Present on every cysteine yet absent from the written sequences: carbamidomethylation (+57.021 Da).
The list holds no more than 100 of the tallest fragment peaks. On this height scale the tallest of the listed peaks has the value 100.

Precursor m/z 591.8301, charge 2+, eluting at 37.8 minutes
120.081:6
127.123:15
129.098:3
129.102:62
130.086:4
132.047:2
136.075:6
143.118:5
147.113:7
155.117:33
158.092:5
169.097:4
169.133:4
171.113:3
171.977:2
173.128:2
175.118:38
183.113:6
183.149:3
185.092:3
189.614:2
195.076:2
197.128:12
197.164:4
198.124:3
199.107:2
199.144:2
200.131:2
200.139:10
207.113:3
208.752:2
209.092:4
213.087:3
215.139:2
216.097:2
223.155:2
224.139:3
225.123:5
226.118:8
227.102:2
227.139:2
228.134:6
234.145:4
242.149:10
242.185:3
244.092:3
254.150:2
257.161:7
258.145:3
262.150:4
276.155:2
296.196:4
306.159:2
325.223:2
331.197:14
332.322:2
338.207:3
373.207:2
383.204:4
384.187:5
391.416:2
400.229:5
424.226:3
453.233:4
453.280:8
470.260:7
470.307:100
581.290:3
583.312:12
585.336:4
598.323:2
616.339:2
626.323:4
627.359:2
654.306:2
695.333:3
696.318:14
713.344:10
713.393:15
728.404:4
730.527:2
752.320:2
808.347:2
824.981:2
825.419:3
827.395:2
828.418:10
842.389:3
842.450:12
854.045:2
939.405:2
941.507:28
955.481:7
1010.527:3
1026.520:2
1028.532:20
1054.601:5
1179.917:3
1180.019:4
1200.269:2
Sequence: [Delta:H(2)C(2)]-KSLDQDPVVR
P(correct): 90%
Other possibilities: none close
Precursor error: +4.4 ppm; Cleavages seen: 7 of 9; Stretches of unproven order: P7-V9
Ion assignments: 127.12 -> a1+; 155.12 -> b1+; 158.09 -> y1-NH3+; 169.13 -> int PV-CO; 175.12 -> y1+; 185.09 -> int DP-CO; 197.13 -> int PV; 199.14 -> int VV; 213.09 -> int DP; 216.10 -> int DQ-CO; 224.14 -> b2-H2O+; 225.12 -> b2-NH3+; 242.15 -> b2+; 244.09 -> int DQ; 257.16 -> y2-NH3+; 296.20 -> int PVV; 338.21 -> b3-NH3+; 453.23 -> b4-NH3+; 453.28 -> y4-NH3+; 470.26 -> b4+; 470.31 -> y4+; 581.29 -> b5-NH3+; 583.31 -> precursor-NH3++; 585.34 -> y5+; 598.32 -> b5+; 695.33 -> b6-H2O+; 696.32 -> b6-NH3+; 713.34 -> b6+; 713.39 -> y6+; 828.42 -> y7+; 941.51 -> y8+; 1010.53 -> y9-H2O+; 1028.53 -> y9+

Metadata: Sample origin: Homo sapiens. Experimental condition: strain: OCI-AML5; material: cells. Digest: trypsin. Instrument and fragmentation method: Q Exactive HF, HCD.